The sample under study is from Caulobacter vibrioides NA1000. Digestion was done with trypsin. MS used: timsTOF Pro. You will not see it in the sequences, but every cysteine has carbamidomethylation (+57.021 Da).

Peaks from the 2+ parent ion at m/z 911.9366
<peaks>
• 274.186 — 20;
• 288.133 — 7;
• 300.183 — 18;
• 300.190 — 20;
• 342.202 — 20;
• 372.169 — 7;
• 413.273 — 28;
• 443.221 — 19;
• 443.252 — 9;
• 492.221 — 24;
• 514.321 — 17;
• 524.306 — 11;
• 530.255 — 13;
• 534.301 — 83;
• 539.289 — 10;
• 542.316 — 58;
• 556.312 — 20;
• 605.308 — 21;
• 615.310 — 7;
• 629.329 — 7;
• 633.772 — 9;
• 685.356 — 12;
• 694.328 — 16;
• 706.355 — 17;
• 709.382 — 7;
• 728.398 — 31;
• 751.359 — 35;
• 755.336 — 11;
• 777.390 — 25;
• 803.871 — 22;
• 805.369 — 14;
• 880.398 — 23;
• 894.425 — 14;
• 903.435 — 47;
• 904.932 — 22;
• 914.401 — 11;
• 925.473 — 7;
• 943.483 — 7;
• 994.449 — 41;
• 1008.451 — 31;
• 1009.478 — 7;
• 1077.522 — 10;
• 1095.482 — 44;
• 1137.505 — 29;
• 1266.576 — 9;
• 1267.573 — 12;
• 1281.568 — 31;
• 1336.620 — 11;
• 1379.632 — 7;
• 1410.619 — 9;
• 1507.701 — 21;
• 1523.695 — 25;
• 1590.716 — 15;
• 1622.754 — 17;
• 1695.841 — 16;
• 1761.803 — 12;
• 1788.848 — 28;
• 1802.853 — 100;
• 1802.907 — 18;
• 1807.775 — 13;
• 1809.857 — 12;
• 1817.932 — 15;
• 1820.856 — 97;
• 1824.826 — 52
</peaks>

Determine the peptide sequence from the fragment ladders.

In neutral form, the 2+ precursor at m/z 911.9366 has a mass of 1821.859 Da.

y ladder, read from the C-terminal end, beginning with water plus a proton (19.018):
y2 274.186: +255.168 = a mass that would fit R + V
y4 534.301: +260.115 = a mass that would fit L/I + M(+15.99), or P + Y
y5 694.328: +160.027 = C(+57.02)
y6 751.359: +57.031 = G
y7 880.398: +129.039 = E
y8 994.449: +114.051 = N
y9 1095.482: +101.033 = T
y10 1281.568: +186.086 = W
y11 1410.619: +129.051 = E
y12 1523.695: +113.076 = L/I
y13 1622.754: +99.059 = V
From the final y ion to the whole peptide (MH+): 200.11 = a mass that would fit L/I + S, or T + V

Beginning at a proton (1.007), read the b ions from the N-terminus:
b 300.190: +299.183 = a mass that would fit L/I + W
b 413.273: +113.083 = L/I
b 542.316: +129.043 = E
b 728.398: +186.082 = W
b 943.483: +215.085 = a mass that would fit N + T, or Q + S

What the steps support is [gap 200.11]VLEWTNEGC[gap 260.115][gap 255.168]; they leave the rest open. Each L may be isoleucine.

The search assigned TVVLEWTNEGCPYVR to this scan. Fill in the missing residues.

- TV: calculated 200.116, observed 200.11
- PY: calculated 260.116, observed 260.115
- VR: calculated 255.170, observed 255.168
Total: 1821.872 Da calculated, 1821.859 Da from the precursor.

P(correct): 90%
Peaks accounted for:
- y2, 274.186
- b3, 300.190
- int. VLE, 342.202
- b4, 413.273
- a5, 514.321
- b5-H2O, 524.306
- int. LEWT, 530.255
- y4, 534.301
- b5, 542.316
- y5, 694.328
- b6, 728.398
- y6, 751.359
- y7, 880.398
- precursor-NH3^2+, 903.435
- b8-H2O, 925.473
- b8, 943.483
- y8, 994.449
- y9, 1095.482
- y10, 1281.568
- y11, 1410.619
- y12, 1523.695
- y13, 1622.754
Further peaks fit a co-eluting peptide: NVTQLEECAATLEGMR (2+), giving b4 443.221, y4 492.221, y5 605.308, y6 706.355, y7 777.390, y9 1008.451, y10 1137.505, y12 1379.632